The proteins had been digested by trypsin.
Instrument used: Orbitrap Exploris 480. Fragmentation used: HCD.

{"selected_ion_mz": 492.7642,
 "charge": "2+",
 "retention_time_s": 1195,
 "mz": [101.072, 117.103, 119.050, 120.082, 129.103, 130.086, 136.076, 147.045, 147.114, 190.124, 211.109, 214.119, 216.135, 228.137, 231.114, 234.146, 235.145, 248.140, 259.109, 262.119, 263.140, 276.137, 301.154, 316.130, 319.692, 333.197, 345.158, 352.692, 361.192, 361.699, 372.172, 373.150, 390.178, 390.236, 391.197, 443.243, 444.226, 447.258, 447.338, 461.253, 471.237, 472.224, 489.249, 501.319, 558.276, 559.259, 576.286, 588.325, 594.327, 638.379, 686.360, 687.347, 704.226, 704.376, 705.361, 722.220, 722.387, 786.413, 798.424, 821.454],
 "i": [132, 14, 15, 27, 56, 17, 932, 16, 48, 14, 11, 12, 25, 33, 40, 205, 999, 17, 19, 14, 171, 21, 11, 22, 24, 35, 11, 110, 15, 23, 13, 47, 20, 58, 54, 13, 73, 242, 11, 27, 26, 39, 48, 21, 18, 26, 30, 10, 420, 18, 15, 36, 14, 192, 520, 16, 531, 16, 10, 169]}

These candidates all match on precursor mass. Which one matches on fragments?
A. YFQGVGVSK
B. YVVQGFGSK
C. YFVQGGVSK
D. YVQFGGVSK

Option D. How many b and y ions match? 4 for A, 6 for B, 5 for C and 10 for D.

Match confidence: 0.99
Peaks accounted for:
- 101.072: Q immonium
- 120.082: F immonium
- 129.103: y(1)-H2O
- 130.086: y(1)-NH3
- 136.076: Y immonium
- 147.114: y(1)
- 214.119: internal GGV
- 216.135: y(2)-H2O
- 228.137: internal VQ
- 234.146: y(2)
- 235.145: a(2)
- 248.140: internal QF-CO
- 262.119: internal FGG
- 263.140: b(2)
- 276.137: internal QF
- 301.154: internal GGVS
- 352.692: y(7)-H2O^2
- 361.192: internal FGGV
- 361.699: y(7)^2
- 390.178: internal QFGG
- 390.236: y(4)
- 391.197: b(3)
- 447.258: y(5)
- 594.327: y(6)
- 704.376: y(7)-H2O
- 705.361: y(7)-NH3
- 722.387: y(7)
- 821.454: y(8)